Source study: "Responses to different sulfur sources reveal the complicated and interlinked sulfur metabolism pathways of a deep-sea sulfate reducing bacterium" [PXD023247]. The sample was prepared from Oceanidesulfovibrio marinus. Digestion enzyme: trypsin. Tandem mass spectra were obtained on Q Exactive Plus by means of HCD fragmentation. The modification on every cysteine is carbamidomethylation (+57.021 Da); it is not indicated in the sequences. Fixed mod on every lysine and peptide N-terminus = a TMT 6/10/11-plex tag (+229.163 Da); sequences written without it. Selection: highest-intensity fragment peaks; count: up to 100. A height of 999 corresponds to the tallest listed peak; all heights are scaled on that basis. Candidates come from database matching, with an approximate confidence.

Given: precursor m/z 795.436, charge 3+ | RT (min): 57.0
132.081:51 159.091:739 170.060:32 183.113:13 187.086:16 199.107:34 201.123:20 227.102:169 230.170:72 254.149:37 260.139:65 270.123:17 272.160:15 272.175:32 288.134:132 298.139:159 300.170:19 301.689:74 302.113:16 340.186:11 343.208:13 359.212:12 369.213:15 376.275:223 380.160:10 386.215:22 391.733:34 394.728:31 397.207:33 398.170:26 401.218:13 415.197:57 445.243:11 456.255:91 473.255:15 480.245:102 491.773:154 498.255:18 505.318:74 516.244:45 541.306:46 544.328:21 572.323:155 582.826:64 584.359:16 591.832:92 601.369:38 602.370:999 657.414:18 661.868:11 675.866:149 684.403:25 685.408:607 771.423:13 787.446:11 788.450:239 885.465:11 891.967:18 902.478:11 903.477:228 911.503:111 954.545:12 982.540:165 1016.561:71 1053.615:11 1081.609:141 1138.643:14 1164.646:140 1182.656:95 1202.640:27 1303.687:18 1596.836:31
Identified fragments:
  376.28 y1+
  505.32 y2+
  602.37 y3+
  301.69 y3++
  788.45 y4+
  394.73 y4++
  903.48 y5+
  1016.56 y6+
  1202.64 y7+
  1303.69 y8+
  359.21 b1+
  473.26 b3+
  572.32 b4+
  685.41 b5+
  911.50 b7+
  982.54 b8+
  1081.61 b9+
  1182.66 b10+
  1596.84 b13+
  584.36 y3-H2O+
  771.42 y4-NH3+
  386.22 y4-NH3++
  885.47 y5-H2O+
  1164.65 b10-H2O+
  544.33 a4+
  657.41 a5+
  954.55 a8+
  1053.62 a9+
  183.11 int VT-H2O
  199.11 int PE-CO
  201.12 int VT
  227.10 int PE
  254.15 int AVT-H2O
  260.14 int TW-CO
  270.12 int TW-H2O
  272.16 int AVT
  272.18 int WL-CO
  288.13 int TW
  298.14 int PEA
  300.17 int WL
  302.11 int DW
  340.19 int LPE
  397.21 int PEAV
  401.22 int TWL
  415.20 int WLD
  498.26 int PEAVT
  516.24 int TWLD
  159.09 imm(W)
  230.17 tag ion
Call: EGGVLPEAVTWLDWPEK
Probability: 99%
Close rivals: none
PTMs: only the fixed ones | Elemental formula: C106[13C]8H172N22[15N]2O31 | Monoisotopic mass: 2383.2829 Da | Intensity explained: 84% | Protein match: Formate dehydrogenase-N subunit alpha (fdnG, A0ABX6NIA5) | Protein positions: 657-673 | Protein's organism: Oceanidesulfovibrio marinus